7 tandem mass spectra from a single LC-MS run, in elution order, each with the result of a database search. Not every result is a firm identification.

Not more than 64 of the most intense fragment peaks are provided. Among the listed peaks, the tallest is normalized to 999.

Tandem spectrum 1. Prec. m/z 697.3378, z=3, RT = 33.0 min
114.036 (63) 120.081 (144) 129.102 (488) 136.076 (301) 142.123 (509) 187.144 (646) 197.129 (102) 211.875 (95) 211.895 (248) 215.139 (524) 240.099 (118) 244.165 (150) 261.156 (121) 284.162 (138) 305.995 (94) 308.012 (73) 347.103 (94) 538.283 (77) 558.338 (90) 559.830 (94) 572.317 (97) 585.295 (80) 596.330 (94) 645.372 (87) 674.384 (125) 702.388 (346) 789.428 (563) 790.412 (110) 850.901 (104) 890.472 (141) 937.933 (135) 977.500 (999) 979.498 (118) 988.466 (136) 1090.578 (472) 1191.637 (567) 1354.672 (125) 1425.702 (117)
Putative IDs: {"ITSSN[+0.9840]C[+57.0215]AYTISTSGSTGRPK picked at isotope +1": "highly likely, 90%"}
PTMs: deamidation on N5 and carbamidomethylation on C6 | Monoisotopic mass: 2087.9793 Da | Protein: Synthetase (CD630_14030, Q18BS4)
Assignments: 129.102 [y1-H2O] | 136.076 [immonium Y] | 187.144 [a2] | 197.129 [b2-H2O] | 215.139 [b2] | 244.165 [y2] | 284.162 [b3-H2O] | 347.103 [internal N[+0.9840]C[+57.0215]A] | 558.338 [y5] | 596.330 [y12++] | 645.372 [y6] | 702.388 [y7] | 789.428 [y8] | 850.901 [y16++] | 890.472 [y9] | 937.933 [y18++] | 977.500 [y10] | 988.466 [y19++] | 1090.578 [y11] | 1191.637 [y12] | 1354.672 [y13]

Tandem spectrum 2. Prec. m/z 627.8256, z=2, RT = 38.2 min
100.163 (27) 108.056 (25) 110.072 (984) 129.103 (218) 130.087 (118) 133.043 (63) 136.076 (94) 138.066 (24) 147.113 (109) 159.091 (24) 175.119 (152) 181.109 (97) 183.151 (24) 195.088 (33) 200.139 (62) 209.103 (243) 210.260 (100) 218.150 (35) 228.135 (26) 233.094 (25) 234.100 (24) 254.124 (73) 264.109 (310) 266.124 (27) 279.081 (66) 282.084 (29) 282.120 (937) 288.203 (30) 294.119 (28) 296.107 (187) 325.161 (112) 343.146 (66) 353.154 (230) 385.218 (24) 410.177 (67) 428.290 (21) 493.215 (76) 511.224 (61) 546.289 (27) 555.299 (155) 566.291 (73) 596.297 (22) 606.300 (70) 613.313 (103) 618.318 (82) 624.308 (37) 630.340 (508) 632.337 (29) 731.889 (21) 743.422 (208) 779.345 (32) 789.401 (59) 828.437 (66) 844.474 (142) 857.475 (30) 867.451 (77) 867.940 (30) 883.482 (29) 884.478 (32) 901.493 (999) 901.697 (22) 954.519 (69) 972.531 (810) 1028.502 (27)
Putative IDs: {"SGHAGTLPMNIR picked at isotope +1": "almost certain, 99%"}
PTMs: none | Monoisotopic mass: 1252.6346 Da | Protein: N-carbamoyl-L-amino acid hydrolase (CD630_20270, Q187Z4)
Assignments: 110.072 [immonium H] | 175.119 [y1] | 181.109 [internal HA-CO] | 195.088 [internal GH] | 200.139 [internal NI-CO] | 209.103 [internal HA] | 228.135 [internal NI] | 254.124 [a3] | 264.109 [b3-H2O] | 266.124 [internal GHA] | 282.120 [b3] | 288.203 [y2] | 325.161 [a4] | 343.146 [internal PMN] | 353.154 [b4] | 385.218 [y3-NH3] | 410.177 [b5] | 493.215 [b6-H2O] | 511.224 [b6] | 546.289 [y10-H2O++] | 555.299 [y10++] | 606.300 [b7-H2O] | 613.313 [y5-NH3] | 618.318 [precursor-H2O++] | 624.308 [b7] | 630.340 [y5] | 743.422 [y6] | 844.474 [y7] | 883.482 [y8-H2O] | 884.478 [y8-H2O iso1] | 901.493 [y8] | 954.519 [y9-H2O] | 972.531 [y9]

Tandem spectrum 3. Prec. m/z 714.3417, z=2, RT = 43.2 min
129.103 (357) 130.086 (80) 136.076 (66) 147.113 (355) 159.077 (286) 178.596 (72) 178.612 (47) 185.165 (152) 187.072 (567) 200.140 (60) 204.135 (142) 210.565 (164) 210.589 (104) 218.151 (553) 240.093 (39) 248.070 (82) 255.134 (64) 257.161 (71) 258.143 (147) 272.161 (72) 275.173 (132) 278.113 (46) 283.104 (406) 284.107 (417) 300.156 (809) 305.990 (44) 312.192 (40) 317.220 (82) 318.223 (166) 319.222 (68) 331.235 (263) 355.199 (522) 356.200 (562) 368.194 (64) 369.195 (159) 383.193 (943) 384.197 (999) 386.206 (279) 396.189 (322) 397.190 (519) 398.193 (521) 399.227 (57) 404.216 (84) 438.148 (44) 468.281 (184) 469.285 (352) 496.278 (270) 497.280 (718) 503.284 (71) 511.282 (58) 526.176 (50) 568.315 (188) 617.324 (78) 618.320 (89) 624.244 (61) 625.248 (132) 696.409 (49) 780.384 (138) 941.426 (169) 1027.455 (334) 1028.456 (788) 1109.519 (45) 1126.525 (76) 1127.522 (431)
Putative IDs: {"DAIVSC[+57.0215]YNVEQK picked at isotope +2": "almost certain, 99%"}
PTMs: carbamidomethylation on C6 | Monoisotopic mass: 1424.6606 Da | Protein: Sporulation stage II, protein E (CD630_26850, Q183C1)
Assignments: 129.103 [y1-H2O] | 130.086 [y1-NH3] | 136.076 [immonium Y] | 147.113 [y1] | 159.077 [a2] | 187.072 [b2] | 257.161 [y2-H2O] | 258.143 [y2-NH3] | 272.161 [a3] | 275.173 [y2] | 300.156 [b3] | 386.206 [y3-H2O] | 399.227 [b4] | 404.216 [y3] | 438.148 [internal C[+57.0215]YN] | 503.284 [y4] | 617.324 [y5] | 780.384 [y6] | 1027.455 [y8] | 1028.456 [y8 iso1] | 1126.525 [y9] | 1127.522 [y9 iso1]

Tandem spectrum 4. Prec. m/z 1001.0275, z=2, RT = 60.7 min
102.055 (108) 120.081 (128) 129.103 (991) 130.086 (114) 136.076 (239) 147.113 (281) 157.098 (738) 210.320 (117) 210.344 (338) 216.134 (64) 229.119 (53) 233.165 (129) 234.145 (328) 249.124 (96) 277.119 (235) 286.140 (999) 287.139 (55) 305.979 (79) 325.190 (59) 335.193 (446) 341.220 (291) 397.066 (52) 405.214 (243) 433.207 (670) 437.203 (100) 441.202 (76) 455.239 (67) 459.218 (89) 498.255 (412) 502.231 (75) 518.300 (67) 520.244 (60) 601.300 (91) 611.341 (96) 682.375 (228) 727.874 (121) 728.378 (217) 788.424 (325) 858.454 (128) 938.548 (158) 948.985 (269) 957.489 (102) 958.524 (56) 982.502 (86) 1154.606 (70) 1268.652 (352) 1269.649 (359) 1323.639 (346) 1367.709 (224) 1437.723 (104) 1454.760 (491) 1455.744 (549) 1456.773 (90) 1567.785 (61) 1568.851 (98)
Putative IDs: {"GVEFISVNTDKQALYTSK picked at isotope +1": "highly likely, 90%"}
PTMs: none | Monoisotopic mass: 1999.0262 Da | Protein: Cell division protein FtsZ (ftsZ, Q182X9)
Assignments: 102.055 [immonium E] | 120.081 [immonium F] | 129.103 [a2] | 130.086 [y1-NH3] | 136.076 [immonium Y] | 147.113 [y1] | 157.098 [b2] | 216.134 [y2-H2O] | 229.119 [internal VE] | 234.145 [y2] | 249.124 [internal EF-CO] | 277.119 [internal EF] | 286.140 [b3] | 335.193 [y3] | 405.214 [a4] | 433.207 [b4] | 459.218 [internal NTDK] | 498.255 [y4] | 611.341 [y5] | 682.375 [y6] | 727.874 [y13++] | 728.378 [y13++ iso1] | 1154.606 [y10] | 1268.652 [y11] | 1269.649 [y11 iso1] | 1367.709 [y12] | 1437.723 [y13-NH3] | 1454.760 [y13]

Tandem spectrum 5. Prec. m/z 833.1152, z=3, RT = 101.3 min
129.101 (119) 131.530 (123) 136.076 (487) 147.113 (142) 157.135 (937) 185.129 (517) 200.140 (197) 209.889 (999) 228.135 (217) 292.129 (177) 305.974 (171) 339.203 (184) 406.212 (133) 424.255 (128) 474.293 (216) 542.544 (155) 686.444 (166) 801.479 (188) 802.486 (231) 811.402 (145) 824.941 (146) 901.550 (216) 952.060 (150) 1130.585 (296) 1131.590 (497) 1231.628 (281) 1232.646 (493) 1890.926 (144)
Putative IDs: {"ALATYYQLINLTDDVDVIDVLK picked at isotope +2": "highly likely, 90%"}
PTMs: none | Monoisotopic mass: 2494.3207 Da | Protein: Spore coat protein, manganese catalase (cotD, Q181Y5)
Assignments: 129.101 [y1-H2O] | 136.076 [immonium Y] | 147.113 [y1] | 157.135 [a2] | 185.129 [b2] | 200.140 [internal IN-CO] | 228.135 [internal IN] | 292.129 [internal YQ] | 339.203 [b4-H2O] | 474.293 [y4] | 686.444 [y6] | 801.479 [y7] | 802.486 [y7 iso1] | 811.402 [b7] | 1130.585 [y10] | 1131.590 [y10 iso1] | 1231.628 [y11] | 1890.926 [b17-H2O]

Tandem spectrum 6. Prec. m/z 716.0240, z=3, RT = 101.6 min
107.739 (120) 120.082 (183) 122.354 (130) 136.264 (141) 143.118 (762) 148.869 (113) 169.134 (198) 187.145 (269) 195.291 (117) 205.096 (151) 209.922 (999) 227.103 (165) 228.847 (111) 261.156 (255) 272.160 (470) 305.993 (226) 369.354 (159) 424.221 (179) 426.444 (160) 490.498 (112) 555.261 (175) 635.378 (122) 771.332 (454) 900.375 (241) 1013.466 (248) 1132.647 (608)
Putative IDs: {"FGTIFPELNLLESEMYNK picked at isotope +1": "highly likely, 90%"}
PTMs: none | Monoisotopic mass: 2144.0500 Da | Protein: Spore coat protein (CD630_23990, Q181Y3)
Assignments: 120.082 [immonium F] | 205.096 [b2] | 261.156 [y2] | 272.160 [internal GTI] | 424.221 [y3] | 555.261 [y4] | 771.332 [y6] | 900.375 [y7] | 1013.466 [y8]

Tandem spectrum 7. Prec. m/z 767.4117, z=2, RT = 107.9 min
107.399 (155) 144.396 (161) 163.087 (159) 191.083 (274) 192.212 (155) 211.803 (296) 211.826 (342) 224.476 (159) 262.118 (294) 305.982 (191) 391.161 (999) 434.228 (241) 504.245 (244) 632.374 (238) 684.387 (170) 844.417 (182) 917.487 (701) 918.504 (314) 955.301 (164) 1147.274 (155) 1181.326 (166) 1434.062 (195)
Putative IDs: {"[+43.0058]-FAELLGEVVVADTK": "about even, 40%"}
Assignments: 163.087 [a1] | 191.083 [b1] | 262.118 [b2] | 391.161 [b3] | 434.228 [y4] | 504.245 [b4] | 917.487 [y9]

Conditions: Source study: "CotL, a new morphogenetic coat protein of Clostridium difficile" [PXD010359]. Sampled organism(s): Clostridioides difficile 630. Experimental condition: strain: 630; material: spores; extract: total spore proteins, urea 8 M. The proteins had been digested by trypsin. Instrument and fragmentation method: Q Exactive HF, HCD.